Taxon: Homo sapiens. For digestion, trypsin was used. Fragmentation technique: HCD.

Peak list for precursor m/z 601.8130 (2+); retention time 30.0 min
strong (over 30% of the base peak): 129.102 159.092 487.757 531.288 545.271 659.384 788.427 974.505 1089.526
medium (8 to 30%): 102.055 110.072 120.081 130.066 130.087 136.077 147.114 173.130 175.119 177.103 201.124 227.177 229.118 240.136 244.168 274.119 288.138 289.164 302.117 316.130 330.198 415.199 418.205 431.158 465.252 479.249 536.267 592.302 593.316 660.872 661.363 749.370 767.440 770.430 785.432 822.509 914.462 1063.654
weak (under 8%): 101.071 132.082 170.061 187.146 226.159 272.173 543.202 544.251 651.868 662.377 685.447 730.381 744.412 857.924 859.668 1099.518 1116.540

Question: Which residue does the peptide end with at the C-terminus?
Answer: R, arginine.

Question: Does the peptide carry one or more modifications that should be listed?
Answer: None to report.

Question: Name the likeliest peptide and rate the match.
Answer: IDWEKLENR
Est. probability: 0.99

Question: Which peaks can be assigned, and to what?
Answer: 175.12 is y1, 289.16 is y2, 418.21 is y3, 531.29 is y4, 659.38 is y5, 330.20 is y5++, 788.43 is y6, 974.51 is y7, 487.76 is y7++, 1089.53 is y8, 545.27 is y8++, 229.12 is b2, 415.20 is b3, 914.46 is b7, 536.27 is y8-H2O++, 201.12 is a2, 316.13 is internal WE, 431.16 is internal DWE, 102.06 is imm. E, 159.09 is imm. W

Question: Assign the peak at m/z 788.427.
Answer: The peak at m/z 788.427 comes from y6, that is, the last 6 residues (EKLENR), charge 1+.

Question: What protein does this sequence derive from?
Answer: Protein kinase C alpha type (PRKCA, P17252), residues 600 to 608.